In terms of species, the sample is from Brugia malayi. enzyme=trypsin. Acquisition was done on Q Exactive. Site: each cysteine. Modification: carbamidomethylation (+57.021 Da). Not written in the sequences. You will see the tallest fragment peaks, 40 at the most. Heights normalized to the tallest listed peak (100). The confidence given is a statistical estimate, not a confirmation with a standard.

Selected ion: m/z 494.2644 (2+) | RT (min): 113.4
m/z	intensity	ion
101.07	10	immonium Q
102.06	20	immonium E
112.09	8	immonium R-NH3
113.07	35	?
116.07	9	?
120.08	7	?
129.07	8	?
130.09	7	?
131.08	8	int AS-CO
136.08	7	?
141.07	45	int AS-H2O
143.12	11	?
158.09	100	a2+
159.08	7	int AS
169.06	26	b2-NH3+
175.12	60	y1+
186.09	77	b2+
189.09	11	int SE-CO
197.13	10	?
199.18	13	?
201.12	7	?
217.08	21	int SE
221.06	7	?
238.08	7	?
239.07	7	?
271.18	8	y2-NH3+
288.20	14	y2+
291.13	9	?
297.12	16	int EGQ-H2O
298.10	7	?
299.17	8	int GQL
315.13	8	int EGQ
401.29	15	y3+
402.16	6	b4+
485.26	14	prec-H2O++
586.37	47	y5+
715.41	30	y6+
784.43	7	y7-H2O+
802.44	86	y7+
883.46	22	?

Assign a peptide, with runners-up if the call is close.
NASEGQLLR, very strong, 99%

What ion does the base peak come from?
What appears at m/z 158.09 is a2+, namely the first 2 residues (NA), charge 1+, minus CO.

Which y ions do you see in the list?
y1, y2, y3, y5, y6 and y7.

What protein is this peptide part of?
Bm10549 (Bm10549, A0A0K0INM4), residues 41 to 49.

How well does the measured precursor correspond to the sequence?
Calculation gives m/z 494.2645, hence an error of -0.3 ppm.